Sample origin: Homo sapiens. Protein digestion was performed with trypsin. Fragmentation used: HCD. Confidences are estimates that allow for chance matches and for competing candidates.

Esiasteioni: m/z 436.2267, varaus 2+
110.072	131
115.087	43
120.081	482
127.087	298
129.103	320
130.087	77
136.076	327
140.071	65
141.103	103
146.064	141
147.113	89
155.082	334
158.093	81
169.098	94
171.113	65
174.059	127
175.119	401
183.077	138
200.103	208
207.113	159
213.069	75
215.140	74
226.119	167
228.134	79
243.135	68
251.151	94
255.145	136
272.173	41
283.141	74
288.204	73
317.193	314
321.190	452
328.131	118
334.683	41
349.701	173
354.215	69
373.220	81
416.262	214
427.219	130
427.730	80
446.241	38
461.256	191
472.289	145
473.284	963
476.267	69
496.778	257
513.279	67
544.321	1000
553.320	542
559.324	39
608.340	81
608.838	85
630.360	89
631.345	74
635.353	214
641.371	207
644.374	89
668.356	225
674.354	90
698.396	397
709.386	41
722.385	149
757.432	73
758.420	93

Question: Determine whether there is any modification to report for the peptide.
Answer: Yes, the peptide carries acetylation on the N-terminus.

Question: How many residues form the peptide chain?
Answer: Residue count: 9.

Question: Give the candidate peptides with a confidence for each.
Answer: [+42.0106]-MGPAGVAAR
Conf.: very high, 99%
Other contenders: none in contention

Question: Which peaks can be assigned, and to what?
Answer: 544.321 (y6) | 473.284 (y5) | 321.190 (y7^2) | 175.119 (y1) | 698.396 (y8) | 155.082 (internal GP) | 317.193 (y3) | 127.087 (internal GP-CO) | 416.262 (y4) | 641.371 (y7) | 349.701 (y8^2) | 226.119 (internal GPA) | 146.064 (a1) | 427.219 (precursor-H2O^2) | 174.059 (b1) | 328.131 (b3) | 141.103 (internal PA-CO) | 169.098 (internal PA) | 158.093 (y1-NH3) | 228.134 (internal AGV) | 213.069 (b2-H2O) | 283.141 (internal GPAG) | 171.113 (internal VA)

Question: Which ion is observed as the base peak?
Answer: The annotation at m/z 544.321 is y6, which stands for the last 6 residues (AGVAAR), charge 1+.

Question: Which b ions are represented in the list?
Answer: b1 and b3.

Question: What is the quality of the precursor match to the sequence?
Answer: That is an error of +0.8 ppm, since the calculated m/z is 436.2264.

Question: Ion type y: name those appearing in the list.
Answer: y1, y3, y4, y5, y6, y7 and y8.